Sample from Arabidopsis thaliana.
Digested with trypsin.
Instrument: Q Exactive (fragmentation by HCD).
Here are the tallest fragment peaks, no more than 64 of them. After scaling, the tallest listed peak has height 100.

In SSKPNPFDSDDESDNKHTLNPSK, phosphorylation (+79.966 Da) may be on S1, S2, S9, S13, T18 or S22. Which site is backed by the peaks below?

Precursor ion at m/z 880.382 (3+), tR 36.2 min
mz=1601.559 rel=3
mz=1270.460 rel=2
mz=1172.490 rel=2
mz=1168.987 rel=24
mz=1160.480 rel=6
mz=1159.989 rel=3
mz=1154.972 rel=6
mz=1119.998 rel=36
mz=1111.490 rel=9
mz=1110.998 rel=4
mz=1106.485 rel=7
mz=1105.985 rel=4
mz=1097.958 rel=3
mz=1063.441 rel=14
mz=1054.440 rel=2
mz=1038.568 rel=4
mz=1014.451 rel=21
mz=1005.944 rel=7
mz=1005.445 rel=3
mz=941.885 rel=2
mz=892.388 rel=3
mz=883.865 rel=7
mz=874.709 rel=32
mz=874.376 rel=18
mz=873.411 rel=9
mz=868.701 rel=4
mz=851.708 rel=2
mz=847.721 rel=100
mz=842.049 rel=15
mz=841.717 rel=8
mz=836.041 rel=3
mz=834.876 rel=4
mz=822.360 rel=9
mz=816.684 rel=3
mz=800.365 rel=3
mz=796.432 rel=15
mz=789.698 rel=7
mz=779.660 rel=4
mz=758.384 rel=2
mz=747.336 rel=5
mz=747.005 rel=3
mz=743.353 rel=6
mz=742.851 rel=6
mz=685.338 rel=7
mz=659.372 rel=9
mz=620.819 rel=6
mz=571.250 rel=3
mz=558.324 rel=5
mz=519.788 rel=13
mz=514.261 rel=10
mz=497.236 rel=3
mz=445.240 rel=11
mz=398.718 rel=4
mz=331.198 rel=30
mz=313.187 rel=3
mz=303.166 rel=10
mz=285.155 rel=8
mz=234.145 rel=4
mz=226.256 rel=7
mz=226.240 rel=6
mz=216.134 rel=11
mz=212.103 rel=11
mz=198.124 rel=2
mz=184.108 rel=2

Evidence: y(11)(2+) at 620.819, y(12)(2+) at 685.338 and y(13)(2+) at 742.851. Fits S9. Does not fit S13. Modification at S9 explains b(5) at 514.261, y(18)(2+) at 1063.441 and y(20)(2+) at 1168.987; modification at S2 does not. On the basis of b(5) at 514.261, y(18)(2+) at 1063.441 and y(20)(2+) at 1168.987, the site that fits is S9, not S1. S9 bears the modification, and the peptide is SSKPNPFDS(ph)DDESDNKHTLNPSK.

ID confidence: very high
Labelled peaks:
internal PN-CO: 184.108
internal PN: 212.103
y(2)-H2O: 216.134
y(2): 234.145
b(3)-H2O: 285.155
b(3): 303.166
y(3)-H2O: 313.187
y(3): 331.198
y(7)(2+): 398.718
y(4): 445.240
b(5)-NH3: 497.236
b(5): 514.261
y(9)(2+): 519.788
y(5): 558.324
internal PNPFD: 571.250
y(11)(2+): 620.819
y(6): 659.372
y(12)(2+): 685.338
y(13)(2+): 742.851
y(13)(2+) M+1: 743.353
b(7): 758.384
y(20)(3+): 779.660
y(7): 796.432
y(14)(2+): 800.365
y(21)(3+): 822.360
y(15)-H3PO4(2+): 834.876
parent-H3PO4(3+): 847.721
b(8): 873.411
parent-H2O(3+): 874.376
parent-NH3(3+): 874.709
y(15)(2+): 883.865
y(16)-H3PO4(2+): 892.388
y(18)-H3PO4(2+): 1014.451
y(9): 1038.568
y(18)-H2O(2+): 1054.440
y(18)(2+): 1063.441
b(19)(2+): 1097.958
b(20)-H3PO4(2+): 1105.985
b(20)-H3PO4(2+) M+1: 1106.485
y(20)-H3PO4(2+): 1119.998
b(20)(2+): 1154.972
y(20)-H2O(2+): 1159.989
y(20)-NH3(2+): 1160.480
y(20)(2+): 1168.987
b(11)-H3PO4: 1172.490
b(11): 1270.460
b(14): 1601.559